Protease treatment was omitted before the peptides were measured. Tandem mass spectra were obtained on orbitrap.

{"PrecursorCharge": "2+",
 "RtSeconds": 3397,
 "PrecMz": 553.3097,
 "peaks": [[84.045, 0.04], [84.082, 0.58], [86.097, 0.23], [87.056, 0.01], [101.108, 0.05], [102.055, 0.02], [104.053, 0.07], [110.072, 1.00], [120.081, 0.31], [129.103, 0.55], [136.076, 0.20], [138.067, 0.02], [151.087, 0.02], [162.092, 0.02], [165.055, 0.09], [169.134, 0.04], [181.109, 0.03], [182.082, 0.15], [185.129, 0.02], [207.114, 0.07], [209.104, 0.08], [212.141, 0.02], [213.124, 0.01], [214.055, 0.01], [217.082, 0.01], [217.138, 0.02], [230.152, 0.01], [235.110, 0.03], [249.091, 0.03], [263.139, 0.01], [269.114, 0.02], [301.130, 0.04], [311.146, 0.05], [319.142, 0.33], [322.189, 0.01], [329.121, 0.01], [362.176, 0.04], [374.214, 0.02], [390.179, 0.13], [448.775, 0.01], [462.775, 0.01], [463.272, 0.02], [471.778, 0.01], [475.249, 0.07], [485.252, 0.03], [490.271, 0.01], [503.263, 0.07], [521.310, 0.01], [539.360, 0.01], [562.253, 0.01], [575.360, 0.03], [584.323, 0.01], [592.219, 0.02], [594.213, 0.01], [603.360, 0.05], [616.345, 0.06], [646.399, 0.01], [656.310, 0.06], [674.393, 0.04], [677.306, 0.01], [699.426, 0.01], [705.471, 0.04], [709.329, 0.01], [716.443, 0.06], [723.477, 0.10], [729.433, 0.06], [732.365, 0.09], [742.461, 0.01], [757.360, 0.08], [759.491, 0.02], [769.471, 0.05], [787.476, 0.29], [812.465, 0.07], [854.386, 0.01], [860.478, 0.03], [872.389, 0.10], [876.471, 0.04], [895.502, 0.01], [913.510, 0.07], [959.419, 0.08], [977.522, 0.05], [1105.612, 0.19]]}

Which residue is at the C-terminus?
Tyrosine, symbol Y.

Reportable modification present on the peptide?
Yes: oxidation on M3.

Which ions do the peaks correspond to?
84.082: imm(K-NH3)
86.097: imm(L/I)
101.108: a1+
104.053: imm(M)
110.072: imm(H)
136.076: imm(Y)
181.109: internal-AH-CO
182.082: y1+
185.129: internal-IA
209.104: internal-AH
212.141: b2-H2O+
213.124: b2-NH3+
230.152: b2+
249.091: internal-TM(+15.99)
301.130: y2-H2O+
319.142: y2+
322.189: internal-IAH
362.176: internal-TM(+15.99)L
374.214: internal-M(+15.99)LL
390.179: y3+
462.775: b8++
485.252: y4-H2O+
490.271: b4+
503.263: y4+
521.310: prec-CH4SO++
539.360: b5-CH4SO+
575.360: a5+
603.360: b5+
616.345: y5+
716.443: b6+
723.477: b7-CH4SO+
729.433: y6+
769.471: b7-H2O+
787.476: b7+
812.465: y7-CH4SO+
876.471: y7+
977.522: y8+
1105.612: prec+

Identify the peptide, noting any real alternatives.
{"KTM(+15.99)LLIAHY": "near certain, 99%"}